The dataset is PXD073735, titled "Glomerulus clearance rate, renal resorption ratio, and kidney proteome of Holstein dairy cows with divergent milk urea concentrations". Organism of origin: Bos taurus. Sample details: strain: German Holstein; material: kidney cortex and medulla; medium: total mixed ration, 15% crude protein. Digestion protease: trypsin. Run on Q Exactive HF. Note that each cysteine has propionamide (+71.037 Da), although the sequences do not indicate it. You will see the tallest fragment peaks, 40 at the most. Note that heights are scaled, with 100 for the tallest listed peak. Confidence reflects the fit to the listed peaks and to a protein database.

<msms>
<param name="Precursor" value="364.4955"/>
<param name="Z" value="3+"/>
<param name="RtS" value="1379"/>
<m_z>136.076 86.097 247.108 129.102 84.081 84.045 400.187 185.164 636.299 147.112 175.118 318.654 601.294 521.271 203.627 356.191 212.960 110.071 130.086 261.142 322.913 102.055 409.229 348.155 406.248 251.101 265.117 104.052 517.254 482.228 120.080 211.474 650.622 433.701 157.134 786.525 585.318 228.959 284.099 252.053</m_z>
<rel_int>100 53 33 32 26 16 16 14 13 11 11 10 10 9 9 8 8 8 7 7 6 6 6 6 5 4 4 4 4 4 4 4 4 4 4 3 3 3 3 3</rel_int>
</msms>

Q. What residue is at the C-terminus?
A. Residue: lysine (K).

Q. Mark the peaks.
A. 84.045 [Imm-E-18]; 84.081 [Imm-K-17]; 102.055 [a1]; 104.052 [Imm-M]; 129.102 [y1-18]; 130.086 [y1-17]; 136.076 [Imm-Y]; 147.112 [y1]; 203.627 [y3^2+]; 261.142 [y4^2+]; 265.117 [a2]; 318.654 [y5^2+]; 400.187 [y6^2+]; 406.248 [y3]; 521.271 [y4]; 636.299 [y5]

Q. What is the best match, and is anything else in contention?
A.
#1 EYYDDMKK | high, 99%